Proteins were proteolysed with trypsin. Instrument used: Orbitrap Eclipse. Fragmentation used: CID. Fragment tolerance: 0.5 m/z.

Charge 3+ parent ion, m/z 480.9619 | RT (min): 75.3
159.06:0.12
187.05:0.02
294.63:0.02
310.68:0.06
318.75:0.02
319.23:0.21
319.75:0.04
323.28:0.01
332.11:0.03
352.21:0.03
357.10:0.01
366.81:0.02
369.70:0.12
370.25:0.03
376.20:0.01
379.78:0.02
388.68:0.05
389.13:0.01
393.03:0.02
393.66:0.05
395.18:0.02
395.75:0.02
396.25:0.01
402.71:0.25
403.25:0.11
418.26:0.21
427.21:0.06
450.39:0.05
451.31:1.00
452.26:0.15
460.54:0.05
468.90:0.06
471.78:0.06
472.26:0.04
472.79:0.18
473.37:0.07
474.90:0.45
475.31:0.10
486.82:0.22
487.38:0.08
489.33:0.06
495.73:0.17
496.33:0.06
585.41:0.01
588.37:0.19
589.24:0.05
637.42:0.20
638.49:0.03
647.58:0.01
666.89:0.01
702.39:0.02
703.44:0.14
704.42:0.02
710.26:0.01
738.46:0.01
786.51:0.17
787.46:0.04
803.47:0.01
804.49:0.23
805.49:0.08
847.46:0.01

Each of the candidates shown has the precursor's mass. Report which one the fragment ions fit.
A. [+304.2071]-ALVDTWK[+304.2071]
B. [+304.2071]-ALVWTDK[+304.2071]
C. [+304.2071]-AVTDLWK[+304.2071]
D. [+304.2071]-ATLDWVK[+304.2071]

Answer: A, [+304.2071]-ALVDTWK[+304.2071].

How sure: firm, 99%
Peaks accounted for: y1 = 451.31; precursor-18^3 = 474.90; b5^2 = 402.71; b5 = 804.49; b6-18^2 = 486.82; y4-18^2 = 418.26; y2^2 = 319.23; y2 = 637.42; b3 = 588.37; b5-18 = 786.51; b6^2 = 495.73; y1 iso1 = 452.26; b4 = 703.44; y3^2 = 369.70; imm. W = 159.06; b5 iso1 = 805.49; b2 = 489.33; y4^2 = 427.21; b3 iso1 = 589.24; b5-18 iso1 = 787.46; y2 iso1 = 638.49; b4^2 = 352.21; b4 iso1 = 704.42